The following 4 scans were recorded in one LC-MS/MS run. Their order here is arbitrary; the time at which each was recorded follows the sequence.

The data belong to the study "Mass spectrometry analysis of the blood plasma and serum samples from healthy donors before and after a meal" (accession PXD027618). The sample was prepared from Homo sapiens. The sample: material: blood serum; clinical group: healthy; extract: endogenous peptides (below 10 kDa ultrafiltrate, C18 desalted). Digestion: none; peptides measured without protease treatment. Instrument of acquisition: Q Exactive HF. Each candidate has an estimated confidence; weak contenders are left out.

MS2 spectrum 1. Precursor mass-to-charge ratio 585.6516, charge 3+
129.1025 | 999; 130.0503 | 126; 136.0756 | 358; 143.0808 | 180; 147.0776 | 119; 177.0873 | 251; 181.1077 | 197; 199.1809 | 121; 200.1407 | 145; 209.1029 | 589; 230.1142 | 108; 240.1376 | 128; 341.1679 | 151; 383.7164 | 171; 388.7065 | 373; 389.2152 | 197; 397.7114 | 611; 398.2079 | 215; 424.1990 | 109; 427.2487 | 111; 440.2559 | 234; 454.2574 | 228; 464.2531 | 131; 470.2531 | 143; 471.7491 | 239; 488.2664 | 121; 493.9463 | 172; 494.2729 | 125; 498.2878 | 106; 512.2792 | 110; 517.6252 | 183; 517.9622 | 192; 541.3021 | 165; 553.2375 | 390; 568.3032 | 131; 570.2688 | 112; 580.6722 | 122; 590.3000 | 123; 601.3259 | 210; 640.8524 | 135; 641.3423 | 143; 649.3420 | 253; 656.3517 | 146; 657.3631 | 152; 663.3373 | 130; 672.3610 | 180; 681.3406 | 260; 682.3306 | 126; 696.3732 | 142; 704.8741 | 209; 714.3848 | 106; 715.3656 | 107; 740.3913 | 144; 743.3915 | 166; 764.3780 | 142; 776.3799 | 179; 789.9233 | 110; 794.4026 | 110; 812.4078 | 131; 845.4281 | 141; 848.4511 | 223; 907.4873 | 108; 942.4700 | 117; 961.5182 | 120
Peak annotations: 177.0873 (y2+); 848.4511 (y9+); 961.5182 (y10+); 209.1029 (b2+); 424.1990 (b4+); 553.2375 (b5+); 681.3406 (b6+); 341.1679 (b6++); 794.4026 (b7+); 397.7114 (b7++); 907.4873 (b8+); 454.2574 (b8++); 640.8524 (b12++); 704.8741 (b13++); 789.9233 (b15++); 230.1142 (y3-H2O+); 657.3631 (y7-NH3+); 743.3915 (y8-H2O+); 388.7065 (b7-H2O++); 696.3732 (b13-NH3++); 181.1077 (a2+)
Candidate peptides:
1. HASQEKLISSAKQVAAS (high)
RT: 21.7 min

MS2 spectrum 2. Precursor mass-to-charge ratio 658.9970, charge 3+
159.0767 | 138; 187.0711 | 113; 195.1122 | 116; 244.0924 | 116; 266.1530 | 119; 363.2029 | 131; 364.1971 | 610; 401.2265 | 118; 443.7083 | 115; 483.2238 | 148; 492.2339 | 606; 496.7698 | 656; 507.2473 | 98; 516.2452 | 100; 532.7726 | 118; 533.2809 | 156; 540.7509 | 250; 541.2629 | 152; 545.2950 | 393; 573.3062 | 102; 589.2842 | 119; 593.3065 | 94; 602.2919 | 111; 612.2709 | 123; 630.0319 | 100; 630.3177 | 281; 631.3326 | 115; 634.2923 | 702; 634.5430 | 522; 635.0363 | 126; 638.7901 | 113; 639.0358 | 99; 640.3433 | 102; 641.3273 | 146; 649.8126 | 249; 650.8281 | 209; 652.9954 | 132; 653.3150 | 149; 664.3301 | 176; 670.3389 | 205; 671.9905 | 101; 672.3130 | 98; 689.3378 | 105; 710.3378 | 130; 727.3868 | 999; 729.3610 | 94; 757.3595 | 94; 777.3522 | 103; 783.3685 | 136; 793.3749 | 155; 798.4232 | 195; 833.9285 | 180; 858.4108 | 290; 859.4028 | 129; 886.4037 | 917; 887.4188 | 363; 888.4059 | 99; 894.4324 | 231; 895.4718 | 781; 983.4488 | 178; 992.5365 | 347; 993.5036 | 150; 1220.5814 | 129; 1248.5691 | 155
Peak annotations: 573.3062 (y5+); 727.3868 (y7+); 364.1971 (y7++); 798.4232 (y8+); 895.4718 (y9+); 992.5365 (y10+); 496.7698 (y10++); 545.2950 (y11++); 401.2265 (b3+); 670.3389 (b6+); 757.3595 (b7+); 886.4037 (b8+); 443.7083 (b8++); 983.4488 (b9+); 492.2339 (b9++); 540.7509 (b10++); 589.2842 (b11++); 483.2238 (b9-H2O++); 664.3301 (b13-H2O++); 858.4108 (a8+); 652.9954 (prec-H2O+++); 653.3150 (prec-NH3+++); 195.1122 (int(PP)); 266.1530 (int(PPA)); 363.2029 (int(PPPA))
Candidate peptides:
1. PFRPGDSEPPPAPGAQRAQ (high)
RT: 21.6 min

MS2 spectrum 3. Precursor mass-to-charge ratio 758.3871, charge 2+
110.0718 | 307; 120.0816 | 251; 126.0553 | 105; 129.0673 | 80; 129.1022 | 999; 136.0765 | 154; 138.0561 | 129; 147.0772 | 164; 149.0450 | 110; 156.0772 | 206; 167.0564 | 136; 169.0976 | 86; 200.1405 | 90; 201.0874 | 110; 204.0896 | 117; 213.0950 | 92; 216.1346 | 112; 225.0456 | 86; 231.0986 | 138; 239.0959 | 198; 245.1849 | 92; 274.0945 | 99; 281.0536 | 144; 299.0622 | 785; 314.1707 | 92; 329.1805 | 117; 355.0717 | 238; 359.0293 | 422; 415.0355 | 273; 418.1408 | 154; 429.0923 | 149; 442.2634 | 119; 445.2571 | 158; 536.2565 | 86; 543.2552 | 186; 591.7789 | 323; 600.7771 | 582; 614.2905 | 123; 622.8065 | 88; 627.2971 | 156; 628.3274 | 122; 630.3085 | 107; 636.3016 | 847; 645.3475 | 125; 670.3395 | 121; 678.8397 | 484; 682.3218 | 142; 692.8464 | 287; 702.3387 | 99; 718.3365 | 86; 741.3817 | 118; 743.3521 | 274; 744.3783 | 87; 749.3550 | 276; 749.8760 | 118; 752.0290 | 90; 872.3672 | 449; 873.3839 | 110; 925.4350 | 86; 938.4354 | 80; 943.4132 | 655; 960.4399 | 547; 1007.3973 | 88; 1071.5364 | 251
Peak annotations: 245.1849 (y2+); 445.2571 (y4+); 543.2552 (b4+); 614.2905 (b5+); 872.3672 (b7+); 943.4132 (b8+); 536.2565 (b9++); 600.7771 (b10++); 636.3016 (b11++); 692.8464 (b12++); 591.7789 (b10-H2O++); 627.2971 (b11-H2O++); 749.8760 (prec-NH3++); 314.1707 (int(EAL)); 329.1805 (int(EAK)); 442.2634 (int(KEAL))
Candidate peptides:
1. ERQEAEEAKEALL (high)
RT: 23.5 min

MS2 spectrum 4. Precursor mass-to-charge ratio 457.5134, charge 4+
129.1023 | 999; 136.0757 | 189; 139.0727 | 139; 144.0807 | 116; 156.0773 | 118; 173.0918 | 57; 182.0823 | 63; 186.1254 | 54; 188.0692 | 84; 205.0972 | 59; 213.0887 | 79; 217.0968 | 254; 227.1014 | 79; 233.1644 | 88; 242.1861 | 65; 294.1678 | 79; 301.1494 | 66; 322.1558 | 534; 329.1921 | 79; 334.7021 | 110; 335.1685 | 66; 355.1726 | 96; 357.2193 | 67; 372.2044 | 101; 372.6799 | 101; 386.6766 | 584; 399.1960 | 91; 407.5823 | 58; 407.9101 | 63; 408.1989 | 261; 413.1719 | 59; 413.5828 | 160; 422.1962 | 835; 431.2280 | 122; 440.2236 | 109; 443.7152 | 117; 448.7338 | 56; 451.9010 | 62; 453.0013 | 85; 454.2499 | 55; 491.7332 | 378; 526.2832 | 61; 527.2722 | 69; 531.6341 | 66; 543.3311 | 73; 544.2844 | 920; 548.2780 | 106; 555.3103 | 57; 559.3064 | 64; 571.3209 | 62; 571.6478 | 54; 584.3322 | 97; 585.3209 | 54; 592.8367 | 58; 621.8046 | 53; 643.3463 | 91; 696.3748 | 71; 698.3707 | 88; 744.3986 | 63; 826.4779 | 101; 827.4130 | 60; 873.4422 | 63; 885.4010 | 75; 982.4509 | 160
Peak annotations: 173.0918 (y2+); 329.1921 (y3+); 544.2844 (y5+); 643.3463 (y6+); 744.3986 (y7+); 873.4422 (y8+); 242.1861 (b2+); 440.2236 (y4-NH3+); 584.3322 (b10-NH3++)
Candidate peptides:
1. KLKDEVLKETVSQRPG (high)
RT: 22.7 min